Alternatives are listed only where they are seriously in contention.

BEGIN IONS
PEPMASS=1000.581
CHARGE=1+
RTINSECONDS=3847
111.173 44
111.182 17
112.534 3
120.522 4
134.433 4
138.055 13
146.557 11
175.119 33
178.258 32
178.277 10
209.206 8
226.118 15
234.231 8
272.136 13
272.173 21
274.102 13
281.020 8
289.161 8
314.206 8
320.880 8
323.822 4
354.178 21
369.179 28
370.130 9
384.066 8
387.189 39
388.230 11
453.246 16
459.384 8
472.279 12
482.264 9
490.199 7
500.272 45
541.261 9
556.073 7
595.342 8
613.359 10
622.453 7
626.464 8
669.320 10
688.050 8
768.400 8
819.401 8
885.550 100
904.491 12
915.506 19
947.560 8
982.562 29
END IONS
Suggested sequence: DASLLIVNR
Conf.: near certain, 99%
Calculated mass: 999.5713 Da | Share of listed intensity explained: 47% | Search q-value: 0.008 | Protein match: E3 ubiquitin-protein ligase BRE1A (RNF20, Q5VTR2) | Protein positions: 87-95 | Species: Homo sapiens | Residues whose order the peaks leave open: A2-S3
Peak assignments: 885.55 -> y8, 500.27 -> b5, 387.19 -> b4, 175.12 -> y1, 982.56 -> parent-H2O, 369.18 -> b4-H2O, 274.10 -> b3, 472.28 -> a5, 388.23 -> y3, 613.36 -> b6, 482.26 -> b5-H2O, 595.34 -> b6-H2O, 314.21 -> SLL internal, 289.16 -> y2

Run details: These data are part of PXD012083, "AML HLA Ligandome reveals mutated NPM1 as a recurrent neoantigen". The sample was taken from Homo sapiens. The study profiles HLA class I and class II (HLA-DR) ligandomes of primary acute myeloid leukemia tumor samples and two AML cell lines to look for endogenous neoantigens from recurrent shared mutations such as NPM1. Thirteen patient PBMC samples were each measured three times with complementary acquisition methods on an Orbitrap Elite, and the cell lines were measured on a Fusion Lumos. Protease digestion: not performed. Fragment ions were generated by HCD.